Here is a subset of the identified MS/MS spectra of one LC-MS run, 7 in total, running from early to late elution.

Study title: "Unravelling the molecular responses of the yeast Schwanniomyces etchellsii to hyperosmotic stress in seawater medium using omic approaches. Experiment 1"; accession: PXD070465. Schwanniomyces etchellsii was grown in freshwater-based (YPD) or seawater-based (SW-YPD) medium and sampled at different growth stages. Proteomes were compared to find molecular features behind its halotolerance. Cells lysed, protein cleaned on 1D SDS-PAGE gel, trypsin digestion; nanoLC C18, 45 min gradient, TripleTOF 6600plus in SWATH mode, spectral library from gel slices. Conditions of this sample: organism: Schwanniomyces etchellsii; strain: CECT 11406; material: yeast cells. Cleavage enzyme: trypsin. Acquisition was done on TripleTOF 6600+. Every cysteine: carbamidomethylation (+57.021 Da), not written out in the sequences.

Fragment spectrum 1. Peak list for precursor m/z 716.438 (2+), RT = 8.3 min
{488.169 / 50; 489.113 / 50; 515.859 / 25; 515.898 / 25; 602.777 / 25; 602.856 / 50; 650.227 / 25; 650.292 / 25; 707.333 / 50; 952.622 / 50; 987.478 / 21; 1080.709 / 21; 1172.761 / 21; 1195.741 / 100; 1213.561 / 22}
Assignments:
y9	952.622
y10 +K	1080.709
y11 +D	1195.741
Best hit: HVDKVPSKPAILK
Estimated confidence: 0.90
Not ruled out: none
Bond coverage: 3 of 12 | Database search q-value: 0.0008 | Precursor neutral mass: 1430.861 Da | Order not fixed by the main ion series: H1-V2, V5-K13

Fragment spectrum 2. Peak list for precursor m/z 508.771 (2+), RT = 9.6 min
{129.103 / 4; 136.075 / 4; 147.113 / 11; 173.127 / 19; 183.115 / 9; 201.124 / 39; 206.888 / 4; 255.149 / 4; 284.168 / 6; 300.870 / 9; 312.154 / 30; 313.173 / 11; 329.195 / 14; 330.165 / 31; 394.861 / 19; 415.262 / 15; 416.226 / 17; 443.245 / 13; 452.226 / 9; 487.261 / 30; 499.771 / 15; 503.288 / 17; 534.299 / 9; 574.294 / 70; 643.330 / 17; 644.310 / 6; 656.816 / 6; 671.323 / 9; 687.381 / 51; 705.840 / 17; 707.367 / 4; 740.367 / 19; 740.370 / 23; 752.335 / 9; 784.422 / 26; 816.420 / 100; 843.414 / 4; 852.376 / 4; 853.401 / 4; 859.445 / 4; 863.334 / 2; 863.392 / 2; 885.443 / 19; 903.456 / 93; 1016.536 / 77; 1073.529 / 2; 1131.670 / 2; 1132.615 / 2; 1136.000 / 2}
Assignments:
y3 +GPR	329.195
y4 +S	416.226
y5 +A	487.261
y6 +S	574.294
y7 +L	687.381
y8 +E	816.420
y9 +S	903.456
y9^2	452.226
b2 +IS	201.124
b3 +E	330.165
b4 +L	443.245
y2-NH3	255.149
y9-H2O	885.443
b2-H2O	183.115
b3-H2O	312.154
a2	173.127
precursor-H2O^2	499.771
precursor	1016.536
Best hit: ISELSASGPR
Estimated confidence: 0.99
Not ruled out: none
Bond coverage: 7 of 9 | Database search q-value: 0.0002 | Precursor neutral mass: 1015.527 Da | Order not fixed by the main ion series: G8-R10

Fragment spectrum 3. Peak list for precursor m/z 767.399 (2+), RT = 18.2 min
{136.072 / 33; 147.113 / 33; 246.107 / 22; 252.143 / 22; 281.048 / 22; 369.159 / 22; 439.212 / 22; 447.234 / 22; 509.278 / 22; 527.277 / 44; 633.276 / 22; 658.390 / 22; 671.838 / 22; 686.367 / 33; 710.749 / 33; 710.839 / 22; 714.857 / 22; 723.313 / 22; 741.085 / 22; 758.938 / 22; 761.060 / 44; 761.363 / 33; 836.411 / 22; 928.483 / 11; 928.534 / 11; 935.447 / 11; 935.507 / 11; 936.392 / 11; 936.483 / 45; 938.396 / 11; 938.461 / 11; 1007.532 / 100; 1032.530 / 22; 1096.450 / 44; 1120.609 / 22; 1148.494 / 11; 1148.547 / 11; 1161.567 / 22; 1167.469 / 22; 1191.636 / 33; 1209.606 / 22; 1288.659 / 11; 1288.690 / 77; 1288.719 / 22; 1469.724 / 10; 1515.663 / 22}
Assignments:
y1 +K	147.113
y10	936.483
y11 +A	1007.532
y12 +I	1120.609
y13 +A	1191.636
y14 +P	1288.690
b3 +SGT	246.107
b6 +PAI	527.277
y15-H2O^2	686.367
b6-H2O	509.278
Best hit: SGTPAIATTATAAAMAK
Estimated confidence: 0.90
Not ruled out: none
Bond coverage: 6 of 16 | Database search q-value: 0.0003 | Precursor neutral mass: 1532.783 Da | Order not fixed by the main ion series: S1-T3, T8-A16

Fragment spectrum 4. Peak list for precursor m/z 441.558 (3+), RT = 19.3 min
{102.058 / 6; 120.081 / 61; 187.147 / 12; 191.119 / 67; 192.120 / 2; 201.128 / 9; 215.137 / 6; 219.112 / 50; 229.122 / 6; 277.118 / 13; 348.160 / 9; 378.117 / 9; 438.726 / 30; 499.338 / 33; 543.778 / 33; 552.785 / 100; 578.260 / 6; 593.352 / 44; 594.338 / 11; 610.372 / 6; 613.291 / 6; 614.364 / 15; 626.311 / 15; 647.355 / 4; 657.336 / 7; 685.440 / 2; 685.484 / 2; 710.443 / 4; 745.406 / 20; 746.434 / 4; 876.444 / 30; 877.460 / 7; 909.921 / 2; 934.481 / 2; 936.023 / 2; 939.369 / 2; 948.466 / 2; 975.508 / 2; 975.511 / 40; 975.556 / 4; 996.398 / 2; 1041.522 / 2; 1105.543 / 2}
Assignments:
y4	499.338
y5 +D	614.364
y6 +M	745.406
y7 +M	876.444
y7^2	438.726
y8 +V	975.511
y9^2 +E	552.785
y10^2 +F	626.311
b2 +AF	219.112
b3 +E	348.160
b5 +VM	578.260
y9-H2O^2	543.778
a2	191.119
int(FE)	277.118
int(MMD)	378.117
imm(F)	120.081
Best hit: AFEVMMDPVKR
Estimated confidence: 0.99
Not ruled out: none
Bond coverage: 7 of 10 | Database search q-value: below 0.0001 | Precursor neutral mass: 1321.652 Da | Order not fixed by the main ion series: P8-R11

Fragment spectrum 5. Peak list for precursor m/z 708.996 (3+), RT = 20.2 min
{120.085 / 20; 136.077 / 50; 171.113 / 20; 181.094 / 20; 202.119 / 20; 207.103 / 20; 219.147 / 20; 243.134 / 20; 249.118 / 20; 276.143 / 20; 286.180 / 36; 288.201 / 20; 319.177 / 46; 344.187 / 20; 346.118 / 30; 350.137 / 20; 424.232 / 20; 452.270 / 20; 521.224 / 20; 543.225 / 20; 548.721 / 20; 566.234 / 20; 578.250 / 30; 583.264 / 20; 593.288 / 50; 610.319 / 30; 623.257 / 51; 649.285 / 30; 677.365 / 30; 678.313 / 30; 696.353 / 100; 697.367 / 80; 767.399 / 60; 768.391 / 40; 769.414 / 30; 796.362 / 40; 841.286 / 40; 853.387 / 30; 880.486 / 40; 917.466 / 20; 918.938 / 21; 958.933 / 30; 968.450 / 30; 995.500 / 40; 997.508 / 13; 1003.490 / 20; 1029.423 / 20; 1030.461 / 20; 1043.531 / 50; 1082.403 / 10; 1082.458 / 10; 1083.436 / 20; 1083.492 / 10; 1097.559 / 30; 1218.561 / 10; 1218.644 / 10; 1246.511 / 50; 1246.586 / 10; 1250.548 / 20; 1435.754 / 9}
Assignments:
y6	696.353
y9 +DLA	995.500
y14^2	796.362
b8	1029.423
b10^2 +TD	623.257
imm(Y)	136.077
Best hit: YQLEHDNETDLASADYLK
Estimated confidence: 0.90
Not ruled out: none
Bond coverage: 5 of 17 | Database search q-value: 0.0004 | Precursor neutral mass: 2123.966 Da | Order not fixed by the main ion series: Y1-E4, H5-E8, L11-A12, S13-K18

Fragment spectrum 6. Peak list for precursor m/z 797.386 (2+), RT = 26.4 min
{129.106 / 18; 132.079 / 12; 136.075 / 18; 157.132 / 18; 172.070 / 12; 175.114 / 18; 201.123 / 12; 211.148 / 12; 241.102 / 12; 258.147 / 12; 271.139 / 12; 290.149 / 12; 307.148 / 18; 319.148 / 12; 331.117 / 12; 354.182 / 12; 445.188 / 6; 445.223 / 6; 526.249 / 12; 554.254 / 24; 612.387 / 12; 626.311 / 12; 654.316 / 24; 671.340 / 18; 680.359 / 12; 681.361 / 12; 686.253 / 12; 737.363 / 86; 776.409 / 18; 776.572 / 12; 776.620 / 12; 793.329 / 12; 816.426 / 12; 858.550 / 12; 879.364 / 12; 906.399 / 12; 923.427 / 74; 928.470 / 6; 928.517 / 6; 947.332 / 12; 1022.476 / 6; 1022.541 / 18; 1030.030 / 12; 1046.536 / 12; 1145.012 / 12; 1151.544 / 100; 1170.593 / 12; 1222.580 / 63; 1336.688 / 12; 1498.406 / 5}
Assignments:
y2 +DR	290.149
y6	737.363
y7 +W	923.427
y9 +EV	1151.544
y10 +A	1222.580
b2 +GN	172.070
b7	671.340
y7-NH3	906.399
b4-H2O	354.182
b6-H2O	554.254
b7-NH3	654.316
int(SL)	201.123
imm(Y)	136.075
Best hit: GNSLAEVWGYQVDR
Estimated confidence: 0.90
Not ruled out: none
Bond coverage: 6 of 13 | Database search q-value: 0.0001 | Precursor neutral mass: 1592.757 Da | Order not fixed by the main ion series: G1-N2, S3-L4, E6-V7, G9-V12, D13-R14

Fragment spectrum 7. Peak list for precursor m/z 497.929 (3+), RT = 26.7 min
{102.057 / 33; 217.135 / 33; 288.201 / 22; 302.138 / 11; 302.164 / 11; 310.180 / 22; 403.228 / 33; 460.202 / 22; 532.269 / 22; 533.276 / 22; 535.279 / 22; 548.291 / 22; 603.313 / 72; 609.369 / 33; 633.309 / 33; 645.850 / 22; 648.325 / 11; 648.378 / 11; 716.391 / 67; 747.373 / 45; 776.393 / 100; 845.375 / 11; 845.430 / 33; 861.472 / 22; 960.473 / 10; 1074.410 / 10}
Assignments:
y2 +IR	288.201
y3 +D	403.228
y4 +E	532.269
y5 +A	603.313
y5^2	302.164
y6 +I	716.391
y7 +E	845.430
b4	548.291
b6 +VE	776.393
Best hit: YRDLVEIAEDIR
Estimated confidence: 0.90
Not ruled out: none
Bond coverage: 7 of 11 | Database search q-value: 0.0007 | Precursor neutral mass: 1490.765 Da | Order not fixed by the main ion series: Y1-L4, I11-R12